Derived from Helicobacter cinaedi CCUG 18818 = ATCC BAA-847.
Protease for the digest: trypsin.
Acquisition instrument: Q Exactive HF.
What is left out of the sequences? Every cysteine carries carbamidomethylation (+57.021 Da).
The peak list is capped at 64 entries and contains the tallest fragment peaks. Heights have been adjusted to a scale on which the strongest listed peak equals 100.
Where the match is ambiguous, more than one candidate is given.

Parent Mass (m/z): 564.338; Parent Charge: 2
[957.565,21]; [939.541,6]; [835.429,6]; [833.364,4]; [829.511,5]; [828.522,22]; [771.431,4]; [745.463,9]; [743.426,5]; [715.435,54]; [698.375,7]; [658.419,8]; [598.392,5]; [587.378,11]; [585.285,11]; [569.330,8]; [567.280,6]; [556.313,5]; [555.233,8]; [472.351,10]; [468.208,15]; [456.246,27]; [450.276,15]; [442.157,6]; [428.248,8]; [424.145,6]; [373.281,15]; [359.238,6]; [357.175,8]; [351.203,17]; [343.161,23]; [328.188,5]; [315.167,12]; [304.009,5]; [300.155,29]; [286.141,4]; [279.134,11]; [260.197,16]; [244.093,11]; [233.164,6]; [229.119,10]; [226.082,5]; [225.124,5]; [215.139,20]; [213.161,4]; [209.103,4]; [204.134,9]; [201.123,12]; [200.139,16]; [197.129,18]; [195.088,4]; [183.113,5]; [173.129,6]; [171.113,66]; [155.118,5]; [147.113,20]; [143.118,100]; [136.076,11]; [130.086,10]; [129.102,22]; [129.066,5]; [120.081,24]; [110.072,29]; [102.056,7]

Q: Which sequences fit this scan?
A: AVEIGADVIIK [almost certain, 99%]

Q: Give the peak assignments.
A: 102.056: E immonium, 129.066: internal GA, 129.102: y1-18, 130.086: y1-17, 143.118: a2, 147.113: y1, 171.113: b2, 201.123: internal VE-28, 213.161: internal VI, 229.119: internal VE, 244.093: internal GAD, 260.197: y2, 286.141: internal ADV, 300.155: b3, 328.188: internal DVI, 343.161: internal GADV, 357.175: internal IGAD, 373.281: y3, 472.351: y4, 587.378: y5, 658.419: y6, 715.435: y7, 828.522: y8, 957.565: y9